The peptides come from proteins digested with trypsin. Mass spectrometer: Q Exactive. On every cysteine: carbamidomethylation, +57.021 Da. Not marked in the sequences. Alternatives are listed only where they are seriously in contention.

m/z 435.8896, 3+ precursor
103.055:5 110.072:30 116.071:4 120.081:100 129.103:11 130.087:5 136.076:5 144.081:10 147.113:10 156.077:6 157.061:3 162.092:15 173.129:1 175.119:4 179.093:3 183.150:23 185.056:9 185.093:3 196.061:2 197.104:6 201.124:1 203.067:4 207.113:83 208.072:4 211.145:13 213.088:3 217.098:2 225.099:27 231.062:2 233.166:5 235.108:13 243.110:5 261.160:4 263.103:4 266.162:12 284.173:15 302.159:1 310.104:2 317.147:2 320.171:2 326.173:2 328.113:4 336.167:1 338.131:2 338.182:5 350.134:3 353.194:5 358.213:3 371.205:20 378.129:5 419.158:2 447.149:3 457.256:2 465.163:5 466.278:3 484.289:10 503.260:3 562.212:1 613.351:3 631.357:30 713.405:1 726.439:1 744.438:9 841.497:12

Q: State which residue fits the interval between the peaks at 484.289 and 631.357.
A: The separation is 147.068, consistent with phenylalanine (F) at residue mass 147.068.

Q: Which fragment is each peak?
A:
y1 +K 147.113
y2 +H 284.173
y3 +S 371.205
y4 +L 484.289
y5 +F 631.357
y6 +L 744.438
y7 +P 841.497
b2 +SF 235.108
b3 +D 350.134
b4 +D 465.163
b5 +P 562.212
y1-H2O 129.103
y1-NH3 130.087
y2-H2O 266.162
y3-H2O 353.194
y4-H2O 466.278
y5-H2O 613.351
b2-H2O 217.098
b4-H2O 447.149
a2 207.113
LS-CO internal 173.129
PL-CO internal 183.150
DP-CO internal 185.093
SH-CO internal 197.104
LS internal 201.124
DD-CO internal 203.067
PL internal 211.145
DP internal 213.088
SH internal 225.099
DD internal 231.062
LF-CO internal 233.166
LF internal 261.160
FD internal 263.103
LSH-H2O internal 320.171
DPL internal 326.173
DDP internal 328.113
LSH internal 338.182
PLF internal 358.213
FDD internal 378.129
immonium H 110.072
immonium F 120.081

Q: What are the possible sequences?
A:
* SFDDPLFLSHK (prob. 0.99)

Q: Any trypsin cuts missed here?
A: Zero.

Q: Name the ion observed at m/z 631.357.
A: Identity of m/z 631.357: y5 - the last 5 residues (FLSHK), charge 1+.